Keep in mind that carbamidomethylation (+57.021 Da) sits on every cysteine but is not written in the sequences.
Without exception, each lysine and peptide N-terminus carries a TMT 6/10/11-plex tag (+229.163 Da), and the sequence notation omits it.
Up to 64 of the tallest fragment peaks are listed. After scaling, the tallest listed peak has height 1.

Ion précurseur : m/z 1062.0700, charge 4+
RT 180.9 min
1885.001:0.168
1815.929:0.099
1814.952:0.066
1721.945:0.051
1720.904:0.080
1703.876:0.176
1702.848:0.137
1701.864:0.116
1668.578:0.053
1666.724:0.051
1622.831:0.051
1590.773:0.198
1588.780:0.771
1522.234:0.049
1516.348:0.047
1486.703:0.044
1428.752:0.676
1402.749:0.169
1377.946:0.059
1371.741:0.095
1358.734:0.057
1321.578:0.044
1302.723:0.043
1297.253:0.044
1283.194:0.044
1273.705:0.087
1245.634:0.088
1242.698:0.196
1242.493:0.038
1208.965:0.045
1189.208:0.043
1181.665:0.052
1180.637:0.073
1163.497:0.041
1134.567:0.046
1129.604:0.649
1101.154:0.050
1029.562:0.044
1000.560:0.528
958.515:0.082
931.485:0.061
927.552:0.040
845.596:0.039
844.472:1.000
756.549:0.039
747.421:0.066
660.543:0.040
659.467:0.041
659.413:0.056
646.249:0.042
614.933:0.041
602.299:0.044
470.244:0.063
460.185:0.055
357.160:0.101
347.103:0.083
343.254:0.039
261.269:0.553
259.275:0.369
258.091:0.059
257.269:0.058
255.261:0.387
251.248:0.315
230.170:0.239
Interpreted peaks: y7+ at 844.472, y14+ at 1588.780, y13+ at 1428.752, y10+ at 1129.604, y9+ at 1000.560, tag ion at 230.170, y11+ at 1242.698, b9+ at 1402.749, y15+ at 1701.864, internal VPC at 357.160, y12+ at 1371.741, internal CGE at 347.103, b16++ at 1180.637, y6+ at 747.421, y16+ at 1814.952, internal PCVL at 470.244, internal PC at 258.091, internal PFGK at 659.413, internal ICGE at 460.185, b4+ at 602.299
Rank 1: GGEEKEVNTPFGKPSDALICGEIEGVPCVLLSR
Est. probability: 0.90
Modified residues: only the fixed ones | Calculated monoisotopic mass: 4244.2430 Da | Error: +1.9 ppm | Share of listed intensity explained: 55% | Bond coverage: 13 of 32 | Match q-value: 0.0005 | Source protein: S-methyl-5'-thioadenosine phosphorylase (MGAL_10B008149, A0A8B6EJH7) | Protein's organism: Mytilus galloprovincialis | Neutral mass: 4244.251 Da | Residues whose order the peaks leave open: G1-E4, K5-T9, P10-D16, G25-V26, C28-R33

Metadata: The sample under study is from Mytilus galloprovincialis. Sample details: run type: fraction series; material: gills; mixed conditions: control, solvent control (acetone) and TDCPP 10 µg/L at 7 and 28 days; extract: high pH reversed-phase peptide fraction; fraction: fraction 6. The sample was digested using trypsin. Data were collected on LTQ Orbitrap Elite.